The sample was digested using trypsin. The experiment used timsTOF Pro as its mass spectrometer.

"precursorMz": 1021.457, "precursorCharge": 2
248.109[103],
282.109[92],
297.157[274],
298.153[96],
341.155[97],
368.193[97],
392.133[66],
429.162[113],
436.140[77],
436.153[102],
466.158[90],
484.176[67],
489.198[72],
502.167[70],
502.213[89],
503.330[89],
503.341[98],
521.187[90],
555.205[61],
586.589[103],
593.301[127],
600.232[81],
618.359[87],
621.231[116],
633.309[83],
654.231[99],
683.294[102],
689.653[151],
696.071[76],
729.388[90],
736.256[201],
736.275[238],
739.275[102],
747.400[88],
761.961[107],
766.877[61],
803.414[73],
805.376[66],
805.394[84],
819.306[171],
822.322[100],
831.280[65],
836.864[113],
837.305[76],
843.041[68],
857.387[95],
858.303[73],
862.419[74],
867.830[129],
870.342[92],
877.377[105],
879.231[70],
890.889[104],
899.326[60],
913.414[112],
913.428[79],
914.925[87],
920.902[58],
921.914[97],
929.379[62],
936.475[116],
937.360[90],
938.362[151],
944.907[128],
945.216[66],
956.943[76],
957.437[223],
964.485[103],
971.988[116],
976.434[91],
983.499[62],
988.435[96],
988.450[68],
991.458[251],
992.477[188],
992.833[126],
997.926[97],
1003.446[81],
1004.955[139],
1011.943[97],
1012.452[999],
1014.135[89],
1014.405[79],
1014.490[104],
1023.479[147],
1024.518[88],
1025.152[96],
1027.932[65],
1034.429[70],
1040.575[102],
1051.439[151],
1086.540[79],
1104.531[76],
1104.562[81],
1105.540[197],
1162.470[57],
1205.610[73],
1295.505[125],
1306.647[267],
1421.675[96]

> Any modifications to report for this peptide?
Yep: deamidation on N7.

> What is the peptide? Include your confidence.
ESSESTN(deam)TTIEDEDTKVR (prob. 99%)

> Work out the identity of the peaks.
y4 503.330
y5 618.359
y6 747.400
y7 862.419
y8 991.458
y9 1104.562
y10 1205.610
y11 1306.647
y12 1421.675
y14 2+ 805.376
y16 2+ 913.414
y17 2+ 956.943
b6 621.231
b7 736.256
b8 837.305
b9 938.362
b10 1051.439
b12 1295.505
y6-H2O 729.388
y9-H2O 1086.540
b8-H2O 819.306
b10-NH3 1034.429
b11-H2O 1162.470
precursor-H2O 2+ 1012.452